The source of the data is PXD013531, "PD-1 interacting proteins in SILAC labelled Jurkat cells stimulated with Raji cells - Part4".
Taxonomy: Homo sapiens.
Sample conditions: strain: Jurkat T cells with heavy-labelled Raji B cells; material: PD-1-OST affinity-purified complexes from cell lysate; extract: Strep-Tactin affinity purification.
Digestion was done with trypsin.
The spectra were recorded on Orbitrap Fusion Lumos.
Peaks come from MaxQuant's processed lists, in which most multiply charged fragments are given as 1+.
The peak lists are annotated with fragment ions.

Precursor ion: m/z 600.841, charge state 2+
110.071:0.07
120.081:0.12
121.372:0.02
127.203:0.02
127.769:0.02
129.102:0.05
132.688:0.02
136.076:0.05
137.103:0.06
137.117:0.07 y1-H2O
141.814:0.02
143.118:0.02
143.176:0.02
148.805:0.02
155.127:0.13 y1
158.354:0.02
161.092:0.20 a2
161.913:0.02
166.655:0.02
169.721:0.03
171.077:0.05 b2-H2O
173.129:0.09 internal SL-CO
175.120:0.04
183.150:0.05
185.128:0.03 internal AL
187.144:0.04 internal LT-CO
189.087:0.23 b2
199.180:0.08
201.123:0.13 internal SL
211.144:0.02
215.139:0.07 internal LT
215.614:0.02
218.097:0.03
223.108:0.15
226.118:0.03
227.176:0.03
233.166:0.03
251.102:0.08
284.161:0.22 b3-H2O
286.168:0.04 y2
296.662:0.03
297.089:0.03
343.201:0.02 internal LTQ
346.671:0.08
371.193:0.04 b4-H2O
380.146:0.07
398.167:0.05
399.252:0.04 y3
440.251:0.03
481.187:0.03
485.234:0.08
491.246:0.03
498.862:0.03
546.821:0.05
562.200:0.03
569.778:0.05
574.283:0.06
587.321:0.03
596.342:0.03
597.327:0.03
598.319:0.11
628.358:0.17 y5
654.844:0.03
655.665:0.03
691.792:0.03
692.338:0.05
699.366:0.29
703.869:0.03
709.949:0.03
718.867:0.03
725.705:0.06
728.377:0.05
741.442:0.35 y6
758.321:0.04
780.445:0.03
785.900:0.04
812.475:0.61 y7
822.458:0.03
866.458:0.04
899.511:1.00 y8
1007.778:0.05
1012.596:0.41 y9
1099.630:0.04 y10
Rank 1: TSLSALTQLMK(+8.01)
Match confidence: confident, 99%
PTMs: a heavy SILAC label on K11
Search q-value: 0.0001
Organism: Homo sapiens
Stretches of unproven order: T7-Q8